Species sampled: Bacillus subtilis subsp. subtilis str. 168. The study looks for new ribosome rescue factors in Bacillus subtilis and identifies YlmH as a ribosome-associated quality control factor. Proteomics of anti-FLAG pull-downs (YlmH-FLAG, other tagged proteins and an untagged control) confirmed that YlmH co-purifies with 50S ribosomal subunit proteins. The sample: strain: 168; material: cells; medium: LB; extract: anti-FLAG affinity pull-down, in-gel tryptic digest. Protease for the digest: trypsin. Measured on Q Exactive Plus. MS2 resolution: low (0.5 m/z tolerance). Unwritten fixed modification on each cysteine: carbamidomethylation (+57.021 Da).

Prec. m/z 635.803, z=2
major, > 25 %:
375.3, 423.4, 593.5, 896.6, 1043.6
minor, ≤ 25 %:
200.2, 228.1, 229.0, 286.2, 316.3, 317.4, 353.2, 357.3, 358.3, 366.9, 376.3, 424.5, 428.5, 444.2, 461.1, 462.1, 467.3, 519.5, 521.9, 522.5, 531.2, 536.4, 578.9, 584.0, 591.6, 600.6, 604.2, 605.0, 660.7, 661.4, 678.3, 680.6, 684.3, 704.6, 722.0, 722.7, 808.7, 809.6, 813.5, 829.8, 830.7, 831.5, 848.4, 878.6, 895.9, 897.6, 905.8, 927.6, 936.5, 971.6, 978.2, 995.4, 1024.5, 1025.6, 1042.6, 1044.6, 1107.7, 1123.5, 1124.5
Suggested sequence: NLFSSQ(deam)GIM(ox)EK
Chance of being right: 0.99
Modified residues: deamidation on Q6 and oxidation on M9
Calculated monoisotopic mass: 1269.5911 Da
Matched intensity: 68%
Cleavages seen: 7 of 10
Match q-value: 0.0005
Taxon: Bacillus subtilis
Neutral mass: 1269.591 Da
Residues whose order the peaks leave open: N1-L2, M9-K11
Peak identities:
y9: 1043.6
y8: 896.6
y3: 423.4
b3: 375.3
y5: 593.5
y7: 809.6
b8: 848.4
b2: 228.1
y6: 722.7
y9^2+: 522.5
a2: 200.2
b8-NH3: 831.5
y9-H2O: 1025.6
b3-H2O: 357.3
y4: 536.4
y8-H2O: 878.6
b6: 678.3
y4-NH3: 519.5
b3 isotope: 376.3
y8 isotope: 897.6
y9 isotope: 1044.6
y3 isotope: 424.5
b10-NH3: 1107.7
b6-NH3: 661.4